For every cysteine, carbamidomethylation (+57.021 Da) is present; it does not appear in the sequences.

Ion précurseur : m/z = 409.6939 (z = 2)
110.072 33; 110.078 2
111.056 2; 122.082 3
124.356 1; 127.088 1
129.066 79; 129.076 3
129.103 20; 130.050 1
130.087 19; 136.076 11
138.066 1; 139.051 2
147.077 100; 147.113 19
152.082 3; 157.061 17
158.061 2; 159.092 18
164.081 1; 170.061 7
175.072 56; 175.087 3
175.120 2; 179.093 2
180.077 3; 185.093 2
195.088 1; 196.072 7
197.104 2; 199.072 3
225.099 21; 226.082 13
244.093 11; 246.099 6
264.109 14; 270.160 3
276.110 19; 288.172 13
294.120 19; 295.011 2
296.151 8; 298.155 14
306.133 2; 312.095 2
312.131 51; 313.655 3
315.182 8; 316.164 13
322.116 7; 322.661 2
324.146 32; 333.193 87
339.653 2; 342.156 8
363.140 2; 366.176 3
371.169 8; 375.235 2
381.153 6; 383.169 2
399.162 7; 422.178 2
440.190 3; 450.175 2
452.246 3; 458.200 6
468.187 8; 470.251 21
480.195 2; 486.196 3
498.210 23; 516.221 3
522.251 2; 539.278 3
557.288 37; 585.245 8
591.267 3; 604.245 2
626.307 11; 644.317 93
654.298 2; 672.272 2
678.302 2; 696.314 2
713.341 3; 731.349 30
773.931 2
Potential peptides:
1) SSSSHWK (almost certain)
Molecular formula: C35H51N11O12 | Calculated monoisotopic mass: 817.3719 Da | Precursor error: +1.7 ppm | Bond coverage: 6 of 6 | From protein: Zinc finger protein 454 (ZNF454, Q8N9F8) | Observed mass: 817.373 Da
What each peak is: immonium H at 110.072, y1-H2O at 129.103, y1-NH3 at 130.087, a2 at 147.077, y1 at 147.113, b2-H2O at 157.061, immonium W at 159.092, b2 at 175.072, int SH-CO at 197.104, int SH at 225.099, b3-H2O at 244.093, int SSH-H2O at 294.120, int HW-CO at 296.151, int SSH at 312.131, y5-H2O 2+ at 313.655, y2-H2O at 315.182, y2-NH3 at 316.164, y5 2+ at 322.661, int HW at 324.146, y2 at 333.193, y6 2+ at 366.176, int SSSH at 399.162, a5 at 458.200, b5-H2O at 468.187, y3 at 470.251, b5 at 486.196, int SSHW at 498.210, y4-H2O at 539.278, y4 at 557.288, y5-H2O at 626.307, y5 at 644.317, b6 at 672.272, y6-H2O at 713.341, y6 at 731.349

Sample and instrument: Biological source: Homo sapiens. Method used for fragmentation: HCD.